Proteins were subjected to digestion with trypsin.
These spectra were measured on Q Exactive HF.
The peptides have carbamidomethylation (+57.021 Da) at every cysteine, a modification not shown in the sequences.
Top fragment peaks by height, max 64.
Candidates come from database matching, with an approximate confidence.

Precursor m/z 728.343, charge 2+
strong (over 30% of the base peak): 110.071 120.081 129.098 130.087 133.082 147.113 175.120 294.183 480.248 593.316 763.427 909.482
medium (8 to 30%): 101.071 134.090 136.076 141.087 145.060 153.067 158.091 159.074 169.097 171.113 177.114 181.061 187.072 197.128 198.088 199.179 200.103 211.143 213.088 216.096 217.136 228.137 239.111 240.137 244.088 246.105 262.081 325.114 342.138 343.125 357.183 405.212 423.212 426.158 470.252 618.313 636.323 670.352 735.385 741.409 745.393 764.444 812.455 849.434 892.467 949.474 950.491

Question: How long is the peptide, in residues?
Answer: 14 residues long.

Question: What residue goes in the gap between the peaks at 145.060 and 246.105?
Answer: Between the peaks lies a gap of 101.045, matching threonine (T), for which the residue mass is 101.048.

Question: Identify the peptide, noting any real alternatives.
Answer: SGTNM[+15.9949]GEGLLGEFK
Match confidence: high, 99%

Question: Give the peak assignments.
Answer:
mz,ion
147.113,y1
294.183,y2
480.248,y4
763.427,y7
892.467,y8
145.060,b2
246.105,b3
130.087,y1-NH3
405.212,y3-H2O
342.138,b4-H2O
343.125,b4-NH3
120.081,imm(F)

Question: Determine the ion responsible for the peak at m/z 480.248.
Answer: The signal at m/z 480.248 is annotated y4: the last 4 residues (GEFK), charge 1+.

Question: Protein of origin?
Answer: Diacylglycerol kinase epsilon (Dgke, Q9R1C6), residues 225 to 238; it is shared, with other genes numbering 1.

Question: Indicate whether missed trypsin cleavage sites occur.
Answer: None.